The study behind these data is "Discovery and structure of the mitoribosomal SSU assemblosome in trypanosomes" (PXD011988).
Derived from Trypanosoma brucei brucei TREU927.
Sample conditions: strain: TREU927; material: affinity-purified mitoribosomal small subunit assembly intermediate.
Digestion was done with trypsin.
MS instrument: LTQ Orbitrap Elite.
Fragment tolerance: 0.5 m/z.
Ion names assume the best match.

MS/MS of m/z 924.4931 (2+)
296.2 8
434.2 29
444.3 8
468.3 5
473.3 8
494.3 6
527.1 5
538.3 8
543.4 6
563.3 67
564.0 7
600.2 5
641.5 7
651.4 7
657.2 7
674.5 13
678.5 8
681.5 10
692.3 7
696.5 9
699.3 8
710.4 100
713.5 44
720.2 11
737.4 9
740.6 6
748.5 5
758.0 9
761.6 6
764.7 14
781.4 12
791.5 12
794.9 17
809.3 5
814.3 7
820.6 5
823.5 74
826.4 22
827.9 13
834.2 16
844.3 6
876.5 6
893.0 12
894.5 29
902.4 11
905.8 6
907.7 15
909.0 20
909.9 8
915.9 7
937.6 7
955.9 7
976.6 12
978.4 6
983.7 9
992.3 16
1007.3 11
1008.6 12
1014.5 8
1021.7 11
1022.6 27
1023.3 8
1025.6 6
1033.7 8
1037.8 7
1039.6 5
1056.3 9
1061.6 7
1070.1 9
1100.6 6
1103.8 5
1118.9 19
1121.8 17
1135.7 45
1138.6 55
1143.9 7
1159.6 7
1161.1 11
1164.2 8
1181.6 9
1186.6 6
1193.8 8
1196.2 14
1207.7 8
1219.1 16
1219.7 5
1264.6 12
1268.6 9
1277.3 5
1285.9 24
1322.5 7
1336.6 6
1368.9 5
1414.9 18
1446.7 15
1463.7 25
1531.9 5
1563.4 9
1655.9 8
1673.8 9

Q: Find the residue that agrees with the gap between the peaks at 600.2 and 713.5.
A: Gap of 113.3 observed, consistent with residue mass 113.1 for leucine or isoleucine (L/I).

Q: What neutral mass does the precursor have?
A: First m/z − 1.00728, then × 2: 1846.972 Da.

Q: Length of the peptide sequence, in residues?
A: 16 residues.

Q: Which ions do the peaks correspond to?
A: 434.2 = y3 +C(+57.02)VR; 563.3 = y4 +E; 710.4 = y5 +F; 823.5 = y6 +I; 894.5 = y7 +A; 1022.6 = y8 +Q; 1135.7 = y9 +L; 1463.7 = y12 +TNI; 600.2 = b6; 713.5 = b7 +I; 826.4 = b8 +L; 1025.6 = b10 +QA; 1138.6 = b11 +I; 1285.9 = b12 +F; 1414.9 = b13 +E; 1673.8 = b15 +C(+57.02)V; 692.3 = y5-H2O; 876.5 = y7-H2O; 1446.7 = y12-NH3; 468.3 = b5-H2O; 696.5 = b7-NH3; 937.6 = b9-NH3; 1008.6 = b10-NH3; 1121.8 = b11-NH3; 1268.6 = b12-NH3; 1655.9 = b15-H2O

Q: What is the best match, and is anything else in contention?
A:
- DAVVTNILQAIFEC(+57.02)VR: very likely, 90%

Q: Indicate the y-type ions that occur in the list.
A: y3, y4, y5, y6, y7, y8, y9 and y12.